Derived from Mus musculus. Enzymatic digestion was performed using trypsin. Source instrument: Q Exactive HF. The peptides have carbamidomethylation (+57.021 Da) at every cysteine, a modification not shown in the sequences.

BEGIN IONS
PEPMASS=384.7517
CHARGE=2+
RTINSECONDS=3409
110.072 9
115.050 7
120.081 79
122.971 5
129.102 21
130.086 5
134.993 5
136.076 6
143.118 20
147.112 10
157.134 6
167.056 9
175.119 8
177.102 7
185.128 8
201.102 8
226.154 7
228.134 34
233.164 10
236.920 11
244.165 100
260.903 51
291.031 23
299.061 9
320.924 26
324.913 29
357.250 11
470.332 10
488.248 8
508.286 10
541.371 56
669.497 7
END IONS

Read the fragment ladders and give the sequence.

Precursor m/z 384.7517 at 2+ works out to 767.489 Da neutral mass.

y series | from C-terminus | start H2O + H+ (19.018):
y1 147.112: +128.094 = K
y2 244.165: +97.053 = P
y3 357.250: +113.085 = L/I
y4 470.332: +113.082 = L/I
y5 541.371: +71.039 = A
Remaining mass between the last y ion and MH+: 227.13 = a gap that may be A + R, or L/I + N, or Q + V (this step gives no order)

b series read N-terminus first; origin at a proton (1.007):
b ion 115.050: +114.043 = possibly N, or G + G
b ion 228.134: +113.084 = L/I

From these steps alone: [114.043]LALLPK. Mass does not tell L from I, so L stands for either.

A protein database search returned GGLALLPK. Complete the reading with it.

114.043 = GG (calculated 114.043)
The whole peptide comes to 767.491 Da, against 767.489 measured.

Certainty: 99%
Fragment assignments: 147.112 y1; 244.165 y2; 357.250 y3; 470.332 y4; 541.371 y5; 115.050 b2; 228.134 b3; 129.102 y1-H2O; 130.086 y1-NH3; 226.154 y2-H2O